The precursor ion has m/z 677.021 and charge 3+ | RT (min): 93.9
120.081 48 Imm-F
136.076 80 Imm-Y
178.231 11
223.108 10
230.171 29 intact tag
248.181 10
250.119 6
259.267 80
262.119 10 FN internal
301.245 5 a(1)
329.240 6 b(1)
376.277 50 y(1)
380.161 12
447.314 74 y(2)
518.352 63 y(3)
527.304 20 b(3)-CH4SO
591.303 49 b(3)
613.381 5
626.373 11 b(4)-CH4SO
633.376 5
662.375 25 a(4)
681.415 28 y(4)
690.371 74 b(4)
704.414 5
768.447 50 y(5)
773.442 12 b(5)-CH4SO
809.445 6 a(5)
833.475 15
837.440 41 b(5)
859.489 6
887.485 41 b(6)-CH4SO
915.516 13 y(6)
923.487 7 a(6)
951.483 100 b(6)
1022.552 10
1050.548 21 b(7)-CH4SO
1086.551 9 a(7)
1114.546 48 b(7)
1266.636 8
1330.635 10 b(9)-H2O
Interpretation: (tmt)-VM(ox)DVFNYFSYAAK(tmt) (confidence 0.99)
Formula: C90[13C]8H143N17[15N]2O25S | Monoisotopic mass: 2028.0432 Da | Intensity explained: 84% | Bonds covered: 11 of 12 | Source protein: Putative ribosomal RNA large subunit methyltransferase YwbD (ywbD, P39587) | Precursor neutral mass: 2028.041 Da

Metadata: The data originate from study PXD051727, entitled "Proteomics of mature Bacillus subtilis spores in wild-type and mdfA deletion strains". Sample from Bacillus subtilis PY79. The study asks how metabolic differentiation during sporulation, which depends on the mdfA (yjbA) gene, affects the proteome of mature Bacillus subtilis spores. Wild-type and mdfA deletion spores were labelled with two TMT10plex tags (129C and 130N), combined, and split into eight high-pH reversed-phase fractions. Spores lysed in 8 M urea, reduced with TCEP, alkylated with chloroacetamide, digested with LysC and trypsin, C18 desalted, TMT10plex labelled, high-pH reversed-phase fractionated into 8 fractions; nano-UPLC C18 with Orbitrap Fusion Lumos HCD data-dependent acquisition. Digestion was done with trypsin.